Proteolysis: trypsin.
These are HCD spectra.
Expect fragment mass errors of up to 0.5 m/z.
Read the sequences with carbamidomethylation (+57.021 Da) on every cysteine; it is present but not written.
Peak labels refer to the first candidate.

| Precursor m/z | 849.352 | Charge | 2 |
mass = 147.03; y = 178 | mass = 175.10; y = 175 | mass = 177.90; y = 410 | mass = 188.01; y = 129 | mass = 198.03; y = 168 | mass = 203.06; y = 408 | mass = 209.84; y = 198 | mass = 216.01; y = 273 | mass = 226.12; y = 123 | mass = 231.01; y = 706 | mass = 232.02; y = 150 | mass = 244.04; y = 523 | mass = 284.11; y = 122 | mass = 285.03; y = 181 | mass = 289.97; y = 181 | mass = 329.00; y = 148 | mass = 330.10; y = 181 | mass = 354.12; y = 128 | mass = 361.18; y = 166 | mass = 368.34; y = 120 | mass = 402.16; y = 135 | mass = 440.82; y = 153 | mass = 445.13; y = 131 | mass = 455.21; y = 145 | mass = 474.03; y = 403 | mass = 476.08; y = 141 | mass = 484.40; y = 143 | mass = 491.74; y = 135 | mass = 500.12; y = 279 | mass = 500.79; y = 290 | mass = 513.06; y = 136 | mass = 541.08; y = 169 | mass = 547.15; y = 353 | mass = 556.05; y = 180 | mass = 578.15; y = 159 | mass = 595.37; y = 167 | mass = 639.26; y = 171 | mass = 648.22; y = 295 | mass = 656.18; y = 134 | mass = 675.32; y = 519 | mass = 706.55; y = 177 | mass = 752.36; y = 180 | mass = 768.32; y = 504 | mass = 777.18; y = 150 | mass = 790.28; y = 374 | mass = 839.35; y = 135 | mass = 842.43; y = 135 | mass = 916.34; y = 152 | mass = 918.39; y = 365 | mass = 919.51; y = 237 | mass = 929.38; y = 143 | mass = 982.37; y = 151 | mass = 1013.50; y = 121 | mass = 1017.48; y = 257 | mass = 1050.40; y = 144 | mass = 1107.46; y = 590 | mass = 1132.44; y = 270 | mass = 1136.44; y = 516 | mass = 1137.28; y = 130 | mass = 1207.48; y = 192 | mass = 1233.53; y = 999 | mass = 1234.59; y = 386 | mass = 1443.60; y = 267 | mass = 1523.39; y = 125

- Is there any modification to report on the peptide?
  Yes, carbamylation on the N-terminus.

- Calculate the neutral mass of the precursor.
  By the relation M = (m/z − 1.00728) × 2, M is 1696.689 Da.

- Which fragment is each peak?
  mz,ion
147.03,y1 or a1
175.10,b1
289.97,b2
330.10,y3-NH3
474.03,b4-H2O
476.08,y4
547.15,y5
648.22,b6 or y6
777.18,y7
790.28,b7-H2O
1050.40,y9 or b9
1107.46,y10

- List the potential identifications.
  [Carbamyl]-MDDSVGCLETAEEAK
Confidence: 0.85
Alternatives: another sequence or form (0.15)

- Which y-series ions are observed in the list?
  y4, y5, y7 and y10.